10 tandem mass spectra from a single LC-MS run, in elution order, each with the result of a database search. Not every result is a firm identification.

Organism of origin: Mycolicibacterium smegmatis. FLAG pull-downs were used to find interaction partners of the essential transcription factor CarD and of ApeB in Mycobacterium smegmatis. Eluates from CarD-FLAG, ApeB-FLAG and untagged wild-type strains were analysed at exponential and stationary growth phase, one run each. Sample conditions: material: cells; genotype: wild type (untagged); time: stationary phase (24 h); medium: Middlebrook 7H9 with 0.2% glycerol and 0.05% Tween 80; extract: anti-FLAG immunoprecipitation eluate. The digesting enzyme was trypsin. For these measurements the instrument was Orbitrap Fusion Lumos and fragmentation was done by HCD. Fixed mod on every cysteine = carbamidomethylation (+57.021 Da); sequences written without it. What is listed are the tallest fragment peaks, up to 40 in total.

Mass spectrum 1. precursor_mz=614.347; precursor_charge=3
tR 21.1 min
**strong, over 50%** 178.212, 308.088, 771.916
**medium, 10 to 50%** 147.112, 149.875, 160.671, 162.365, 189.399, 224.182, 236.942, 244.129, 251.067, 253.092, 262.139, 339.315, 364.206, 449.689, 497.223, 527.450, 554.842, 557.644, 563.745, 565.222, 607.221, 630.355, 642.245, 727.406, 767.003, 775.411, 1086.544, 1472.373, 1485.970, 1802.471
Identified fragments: 364.206 y6(2+) | 557.644 y15(3+) | 630.355 y5 | 727.406 y6 | 771.916 y14(2+) | 1086.544 y10
Suggested sequence: AVKPFLVTSGNPPTKER (90%)

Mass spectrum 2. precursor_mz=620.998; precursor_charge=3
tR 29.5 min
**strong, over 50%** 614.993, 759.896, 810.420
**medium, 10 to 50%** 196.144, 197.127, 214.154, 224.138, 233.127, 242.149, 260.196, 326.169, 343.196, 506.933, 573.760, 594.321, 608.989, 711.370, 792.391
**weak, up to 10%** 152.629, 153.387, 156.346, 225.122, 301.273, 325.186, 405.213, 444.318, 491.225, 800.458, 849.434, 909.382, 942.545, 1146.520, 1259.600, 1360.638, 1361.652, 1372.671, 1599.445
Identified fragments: 214.154 a2 | 224.138 b2-H2O | 225.122 b2-NH3 | 242.149 b2 | 260.196 y2 | 325.186 b3-H2O | 326.169 b3-NH3 | 343.196 b3 | 444.318 y4 | 506.933 y13(3+) | 594.321 y10(2+) | 614.993 precursor-H2O(3+) | 711.370 y12(2+) | 759.896 y13(2+) | 792.391 b14-H2O(2+) | 810.420 y14(2+)
Suggested sequence: QLTPYASREQENALLK (90%)

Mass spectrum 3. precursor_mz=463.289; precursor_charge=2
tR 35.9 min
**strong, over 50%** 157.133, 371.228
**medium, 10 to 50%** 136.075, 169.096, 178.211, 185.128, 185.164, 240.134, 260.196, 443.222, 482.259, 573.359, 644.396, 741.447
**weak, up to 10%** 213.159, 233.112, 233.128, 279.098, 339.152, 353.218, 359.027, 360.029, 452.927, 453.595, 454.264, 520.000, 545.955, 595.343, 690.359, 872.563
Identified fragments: 157.133 a2 | 169.096 int. PA | 185.128 b2 | 240.134 int. PAA | 260.196 y2 | 353.218 b4 | 371.228 y7(2+) | 482.259 int. PAALE | 573.359 y5 | 595.343 int. PAALEI | 644.396 y6 | 741.447 y7
Suggested sequence: AIPAALEIK (99%)

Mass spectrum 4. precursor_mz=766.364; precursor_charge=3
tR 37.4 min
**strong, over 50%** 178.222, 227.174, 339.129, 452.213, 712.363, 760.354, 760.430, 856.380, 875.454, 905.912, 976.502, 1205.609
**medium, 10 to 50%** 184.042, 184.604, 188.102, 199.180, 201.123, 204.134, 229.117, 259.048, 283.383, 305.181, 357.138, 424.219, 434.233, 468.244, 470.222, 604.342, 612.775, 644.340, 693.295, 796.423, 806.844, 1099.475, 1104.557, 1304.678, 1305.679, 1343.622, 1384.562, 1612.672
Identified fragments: 188.102 a2 | 204.134 y2 | 305.181 y3 | 357.138 b4-NH3 | 468.244 y4 | 470.222 b5-NH3 | 612.775 y10(2+) | 712.363 y6 | 760.354 precursor-H2O(3+) | 796.423 b8-H2O | 806.844 y13(2+) | 856.380 y14(2+) | 905.912 y15(2+) | 1384.562 y11 | 1612.672 y13
Suggested sequence: QSGTIVVEVCSQCHPFYTGK (90%)

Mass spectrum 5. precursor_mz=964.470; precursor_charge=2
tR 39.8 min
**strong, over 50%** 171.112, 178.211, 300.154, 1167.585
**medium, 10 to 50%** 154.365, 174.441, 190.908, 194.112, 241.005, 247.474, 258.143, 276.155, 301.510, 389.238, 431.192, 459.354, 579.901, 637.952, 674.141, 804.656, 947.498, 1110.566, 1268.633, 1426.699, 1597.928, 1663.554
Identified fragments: 171.112 b2 | 258.143 y2-H2O | 276.155 y2 | 300.154 b3 | 389.238 y3 | 431.192 b4 | 947.498 y8 | 1110.566 y9 | 1167.585 y10 | 1268.633 y11 | 1426.699 y13
Suggested sequence: AVEMAGTTGYSEQTLLEK (99%)

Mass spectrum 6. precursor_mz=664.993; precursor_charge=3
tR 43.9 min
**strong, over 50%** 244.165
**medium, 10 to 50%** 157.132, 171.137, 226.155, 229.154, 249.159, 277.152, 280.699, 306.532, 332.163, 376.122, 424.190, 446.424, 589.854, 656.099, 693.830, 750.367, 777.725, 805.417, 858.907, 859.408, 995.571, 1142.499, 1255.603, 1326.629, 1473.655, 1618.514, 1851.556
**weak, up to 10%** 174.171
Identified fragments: 226.155 y2-H2O | 244.165 y2 | 249.159 a2 | 277.152 b2 | 332.163 int. LM[Oxidation]A | 424.190 b3 | 858.907 y15(2+) | 859.408 y15(2+)+i
Suggested sequence: YLM[Oxidation]ALFSSKVDEYADPK (60%)

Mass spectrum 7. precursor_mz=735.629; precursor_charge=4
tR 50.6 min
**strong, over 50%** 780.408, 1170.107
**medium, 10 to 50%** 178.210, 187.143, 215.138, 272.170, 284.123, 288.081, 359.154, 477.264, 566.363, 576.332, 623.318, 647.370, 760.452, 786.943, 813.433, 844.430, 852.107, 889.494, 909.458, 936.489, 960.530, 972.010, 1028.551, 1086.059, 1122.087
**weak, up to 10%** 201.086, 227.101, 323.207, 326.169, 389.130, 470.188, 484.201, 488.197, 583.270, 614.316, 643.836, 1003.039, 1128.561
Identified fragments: 187.143 a2 | 215.138 b2 | 284.123 int. PAD | 288.081 int. GDD | 389.130 int. TGDD | 484.201 b5-H2O | 488.197 int. KDED | 583.270 b6-H2O | 643.836 y11(2+) | 780.408 y22(3+) | 813.433 y23(3+) | 844.430 y15(2+) | 936.489 y17(2+) | 972.010 y18(2+) | 1028.551 y19(2+) | 1086.059 y20(2+) | 1170.107 y22(2+)
Suggested sequence: LTGDDVPADLAALTGKDEDRDVEVVAVR (90%)
Likely co-fragmented peptide: EAPLTVDKEYVAELAVTASAK, charge 3, m/z 735.73; its peaks: 201.086 b2 | 477.264 y5 | 576.332 y6 | 647.370 y7 | 760.452 y8 | 889.494 y9 | 960.530 y10

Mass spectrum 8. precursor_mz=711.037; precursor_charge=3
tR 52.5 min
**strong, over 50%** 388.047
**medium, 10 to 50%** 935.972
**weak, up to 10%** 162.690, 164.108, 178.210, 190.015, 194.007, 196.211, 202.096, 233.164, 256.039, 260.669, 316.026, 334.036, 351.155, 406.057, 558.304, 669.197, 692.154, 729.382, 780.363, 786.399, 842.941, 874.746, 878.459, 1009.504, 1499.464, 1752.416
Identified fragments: 233.164 a2 | 558.304 y10(2+) | 729.382 y13(2+) | 786.399 y14(2+) | 842.941 y15(2+) | 878.459 y16(2+) | 935.972 y17(2+) | 1009.504 y18(2+)
Suggested sequence: IFDALNNVESMRPAIDAVR (90%)

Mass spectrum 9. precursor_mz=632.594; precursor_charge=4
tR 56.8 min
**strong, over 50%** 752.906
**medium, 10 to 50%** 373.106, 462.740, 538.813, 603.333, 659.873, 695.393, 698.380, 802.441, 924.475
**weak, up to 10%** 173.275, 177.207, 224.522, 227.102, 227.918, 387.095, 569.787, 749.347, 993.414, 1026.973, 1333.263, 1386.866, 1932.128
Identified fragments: 227.102 int. PE | 462.740 b8(2+) | 538.813 y9(2+) | 569.787 b10(2+) | 603.333 y10(2+) | 659.873 y11(2+) | 695.393 y12(2+) | 698.380 b6 | 752.906 y13(2+) | 802.441 y14(2+) | 924.475 b8
Suggested sequence: LVRVDDPEVDALEAGDRLLYIR (90%)

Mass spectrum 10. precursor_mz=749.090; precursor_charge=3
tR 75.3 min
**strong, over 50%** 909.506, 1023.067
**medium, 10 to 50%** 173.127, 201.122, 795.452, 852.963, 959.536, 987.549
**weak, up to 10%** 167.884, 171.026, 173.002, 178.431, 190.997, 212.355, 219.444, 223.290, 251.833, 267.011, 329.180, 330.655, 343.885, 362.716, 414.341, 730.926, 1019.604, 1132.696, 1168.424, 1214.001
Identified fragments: 173.127 a2 | 201.122 b2 | 329.180 b4 | 730.926 y13(2+) | 795.452 y14(2+) | 852.963 y15(2+) | 909.506 y16(2+) | 987.549 y18(2+) | 1023.067 y19(2+)
Suggested sequence: TVAGVIDEALTTVFRTPVVTR (90%)